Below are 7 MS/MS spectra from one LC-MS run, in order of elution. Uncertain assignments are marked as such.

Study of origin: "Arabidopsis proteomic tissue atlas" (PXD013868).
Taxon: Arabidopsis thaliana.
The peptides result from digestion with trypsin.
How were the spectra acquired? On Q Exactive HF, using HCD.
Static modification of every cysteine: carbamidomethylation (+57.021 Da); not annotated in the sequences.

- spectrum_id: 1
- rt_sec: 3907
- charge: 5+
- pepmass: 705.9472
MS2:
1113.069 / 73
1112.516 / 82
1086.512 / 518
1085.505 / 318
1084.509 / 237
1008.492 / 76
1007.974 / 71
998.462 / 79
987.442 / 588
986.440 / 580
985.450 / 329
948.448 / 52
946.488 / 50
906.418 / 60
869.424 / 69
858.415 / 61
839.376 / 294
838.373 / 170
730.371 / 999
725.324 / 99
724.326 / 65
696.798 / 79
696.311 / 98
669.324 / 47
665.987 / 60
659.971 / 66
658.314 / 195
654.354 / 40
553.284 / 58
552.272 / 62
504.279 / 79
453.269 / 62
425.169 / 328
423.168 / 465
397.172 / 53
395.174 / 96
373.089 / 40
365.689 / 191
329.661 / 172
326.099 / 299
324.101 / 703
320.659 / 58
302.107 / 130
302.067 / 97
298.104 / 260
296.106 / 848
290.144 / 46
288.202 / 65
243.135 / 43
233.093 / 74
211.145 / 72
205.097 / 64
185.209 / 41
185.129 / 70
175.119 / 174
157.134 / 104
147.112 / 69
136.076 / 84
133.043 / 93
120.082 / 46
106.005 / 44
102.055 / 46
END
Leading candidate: EKERDPPPPHQEIEETTPLLENSQPESELR via the M+1 peak (prob. 40%); else EKERDPPPPHQEIEETTPLLEN[Deamidated]SQPESELR (prob. 10%); else EKERDPPPPHQ[Deamidated]EIEETTPLLENSQPESELR (prob. 5%)
The extra dalton could be deamidation or an isotope peak.
Fragment matches, assuming the first: 102.055 -> a1; 175.119 -> y1; 288.202 -> y2; 320.659 -> b5-H2O++; 329.661 -> b5++; 365.689 -> y6++; 453.269 -> int PLLE; 504.279 -> y4; 658.314 -> b5; 730.371 -> y6; 948.448 -> b16-NH3++

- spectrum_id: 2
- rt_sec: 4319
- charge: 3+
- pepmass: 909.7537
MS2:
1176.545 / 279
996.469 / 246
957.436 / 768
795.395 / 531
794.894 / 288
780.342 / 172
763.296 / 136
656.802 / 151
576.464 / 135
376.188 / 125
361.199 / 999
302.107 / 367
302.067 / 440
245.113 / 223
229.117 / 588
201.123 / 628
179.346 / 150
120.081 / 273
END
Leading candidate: EVFSCLDTADPDYKKPPSAEDWR via the M+1 peak (prob. 60%)
Fragment matches: 120.081 -> immonium F; 201.123 -> a2; 229.117 -> b2; 361.199 -> y2; 376.188 -> b3; 794.894 -> y13++; 795.395 -> y13++ 13C; 957.436 -> y8

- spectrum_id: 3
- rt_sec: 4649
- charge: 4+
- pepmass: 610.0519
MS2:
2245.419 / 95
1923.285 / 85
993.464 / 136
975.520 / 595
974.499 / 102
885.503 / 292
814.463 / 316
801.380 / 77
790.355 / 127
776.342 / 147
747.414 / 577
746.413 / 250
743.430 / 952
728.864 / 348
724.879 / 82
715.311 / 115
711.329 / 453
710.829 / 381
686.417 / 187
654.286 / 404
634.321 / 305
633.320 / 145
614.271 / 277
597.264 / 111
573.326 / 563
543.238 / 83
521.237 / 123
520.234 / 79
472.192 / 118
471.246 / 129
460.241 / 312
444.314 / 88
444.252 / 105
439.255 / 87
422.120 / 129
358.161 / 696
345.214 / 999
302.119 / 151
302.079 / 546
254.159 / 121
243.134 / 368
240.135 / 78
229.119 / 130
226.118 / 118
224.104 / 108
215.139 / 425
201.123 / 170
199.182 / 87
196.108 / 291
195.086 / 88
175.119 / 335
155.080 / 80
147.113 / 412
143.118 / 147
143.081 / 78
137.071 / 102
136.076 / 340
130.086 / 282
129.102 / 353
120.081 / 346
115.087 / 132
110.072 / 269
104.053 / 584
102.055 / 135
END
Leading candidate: HGYNAATGKYEDLMAAGIIDPTK via the M+1 peak (prob. 99%)
Elemental formula: C107H166N28O35S
Share of listed intensity explained: 58%
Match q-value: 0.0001
Fragment matches: 102.055 -> immonium E; 104.053 -> immonium M; 110.072 -> immonium H; 115.087 -> int AA-CO; 129.102 -> y1-H2O; 130.086 -> y1-NH3; 136.076 -> immonium Y; 143.081 -> int AA; 147.113 -> y1; 195.086 -> b2; 201.123 -> int DL-CO; 229.119 -> int DL; 345.214 -> y3; 358.161 -> b7++; 439.255 -> int IIDP; 460.241 -> y4; 472.192 -> b4; 543.238 -> b5; 573.326 -> y5; 614.271 -> b6; 654.286 -> b12++; 686.417 -> y6; 710.829 -> b13++; 711.329 -> b13++ 13C; 715.311 -> b7; 743.430 -> y7; 776.342 -> b14++; 814.463 -> y8; 885.503 -> y9; 974.499 -> y19-NH3++

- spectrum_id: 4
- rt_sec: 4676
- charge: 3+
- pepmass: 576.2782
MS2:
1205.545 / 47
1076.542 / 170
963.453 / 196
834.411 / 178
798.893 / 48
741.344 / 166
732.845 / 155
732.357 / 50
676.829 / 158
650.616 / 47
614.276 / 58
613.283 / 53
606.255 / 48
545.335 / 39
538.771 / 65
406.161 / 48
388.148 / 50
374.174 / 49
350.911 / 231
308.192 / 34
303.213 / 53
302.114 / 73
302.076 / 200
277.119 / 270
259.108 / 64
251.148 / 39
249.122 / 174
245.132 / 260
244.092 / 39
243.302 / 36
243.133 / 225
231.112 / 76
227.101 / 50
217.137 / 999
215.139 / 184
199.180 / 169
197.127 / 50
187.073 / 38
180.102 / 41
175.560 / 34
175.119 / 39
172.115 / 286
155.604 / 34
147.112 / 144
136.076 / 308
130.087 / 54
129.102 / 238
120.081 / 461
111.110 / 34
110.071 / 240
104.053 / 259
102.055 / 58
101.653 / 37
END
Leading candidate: MLEFELECEEIRK via the M+1 peak (prob. 99%)
Elemental formula: C74H120N18O25S2
Share of listed intensity explained: 66%
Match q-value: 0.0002
Fragment matches: 102.055 -> immonium E; 104.053 -> immonium M; 120.081 -> immonium F; 129.102 -> y1-H2O; 130.087 -> y1-NH3; 147.112 -> y1; 215.139 -> int LE-CO; 217.137 -> a2; 243.133 -> int LE; 245.132 -> b2; 249.122 -> int EF-CO; 259.108 -> int EF-H2O; 277.119 -> int EF; 303.213 -> y2; 374.174 -> b3; 388.148 -> int EFE-H2O; 406.161 -> int EFE; 538.771 -> y8++; 545.335 -> y4; 676.829 -> y10++; 732.845 -> y11-NH3++; 741.344 -> y11++; 834.411 -> y6; 963.453 -> y7; 1076.542 -> y8

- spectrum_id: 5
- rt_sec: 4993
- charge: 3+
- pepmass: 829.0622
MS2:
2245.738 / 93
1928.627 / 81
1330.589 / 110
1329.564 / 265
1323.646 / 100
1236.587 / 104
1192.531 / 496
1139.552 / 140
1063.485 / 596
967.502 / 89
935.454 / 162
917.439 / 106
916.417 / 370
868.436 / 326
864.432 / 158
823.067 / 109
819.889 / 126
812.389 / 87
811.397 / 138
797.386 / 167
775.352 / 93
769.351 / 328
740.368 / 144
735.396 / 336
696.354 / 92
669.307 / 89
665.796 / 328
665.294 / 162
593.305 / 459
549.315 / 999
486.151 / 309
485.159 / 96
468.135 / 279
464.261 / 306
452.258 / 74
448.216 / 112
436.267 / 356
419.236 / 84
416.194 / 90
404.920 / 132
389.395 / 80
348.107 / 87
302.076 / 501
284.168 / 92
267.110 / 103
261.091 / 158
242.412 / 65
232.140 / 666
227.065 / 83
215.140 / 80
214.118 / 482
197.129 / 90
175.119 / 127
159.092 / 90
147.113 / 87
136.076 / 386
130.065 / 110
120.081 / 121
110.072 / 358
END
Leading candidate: QDGSDLPVVSYSSDAVEWPPAHK via the M+1 peak (prob. 90%)
Elemental formula: C110H162N28O38
Share of listed intensity explained: 28%
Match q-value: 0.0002
Fragment matches: 110.072 -> immonium H; 136.076 -> immonium Y; 147.113 -> y1; 159.092 -> immonium W; 227.065 -> b2-NH3; 284.168 -> y2; 452.258 -> y4; 485.159 -> b5-H2O; 486.151 -> b5-NH3; 549.315 -> y5; 735.396 -> y6; 812.389 -> b8; 823.067 -> prec-NH3+++; 864.432 -> y7; 1236.587 -> y11; 1323.646 -> y12

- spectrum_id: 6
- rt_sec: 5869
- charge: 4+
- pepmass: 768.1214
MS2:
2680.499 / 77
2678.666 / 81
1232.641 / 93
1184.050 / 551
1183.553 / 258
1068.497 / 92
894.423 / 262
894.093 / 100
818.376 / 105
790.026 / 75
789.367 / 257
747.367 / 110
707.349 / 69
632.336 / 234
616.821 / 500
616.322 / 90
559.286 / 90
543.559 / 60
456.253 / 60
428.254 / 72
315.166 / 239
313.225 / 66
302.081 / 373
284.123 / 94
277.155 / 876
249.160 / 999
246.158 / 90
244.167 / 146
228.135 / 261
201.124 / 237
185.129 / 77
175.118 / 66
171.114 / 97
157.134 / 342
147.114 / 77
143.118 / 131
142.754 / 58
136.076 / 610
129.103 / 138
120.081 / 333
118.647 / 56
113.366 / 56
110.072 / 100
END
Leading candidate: LYIGGLSPGTDEHSLKDAFSSFN[Deamidated]GVTEAR (prob. 90%)
Elemental formula: C135H205N35O47
Share of listed intensity explained: 69%
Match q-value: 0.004
Fragment matches: 110.072 -> immonium H; 120.081 -> immonium F; 136.076 -> immonium Y; 143.118 -> int IG-CO; 171.114 -> int IG; 175.118 -> y1; 201.124 -> int LS; 228.135 -> int IGG; 246.158 -> y2; 249.160 -> a2; 277.155 -> b2; 315.166 -> int KDA; 632.336 -> y6; 747.367 -> y7; 789.367 -> y22+++; 818.376 -> y23+++; 894.093 -> y26+++; 894.423 -> y8; 1068.497 -> y10; 1183.553 -> y22++; 1184.050 -> y22++ 13C

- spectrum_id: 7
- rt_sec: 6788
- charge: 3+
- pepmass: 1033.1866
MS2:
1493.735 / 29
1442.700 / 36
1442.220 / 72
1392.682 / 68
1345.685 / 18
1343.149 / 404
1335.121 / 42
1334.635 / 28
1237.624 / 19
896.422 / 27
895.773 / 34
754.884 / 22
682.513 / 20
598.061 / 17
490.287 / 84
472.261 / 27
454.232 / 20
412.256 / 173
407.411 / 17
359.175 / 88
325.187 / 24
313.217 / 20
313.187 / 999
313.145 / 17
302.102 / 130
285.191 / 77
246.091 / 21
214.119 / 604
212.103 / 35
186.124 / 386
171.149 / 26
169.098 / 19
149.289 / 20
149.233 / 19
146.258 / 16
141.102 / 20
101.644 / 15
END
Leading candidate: NVVVPNLESAIDEEKDVTHSALMDLTEK via the M+1 peak (prob. 60%)
Fragment matches: 186.124 -> a2; 212.103 -> int PN; 214.119 -> b2; 285.191 -> a3; 313.187 -> b3; 325.187 -> int PNL; 412.256 -> b4; 454.232 -> int PNLE; 490.287 -> y4; 1334.635 -> y24-NH3++; 1343.149 -> y24++; 1392.682 -> y25++; 1442.220 -> y26++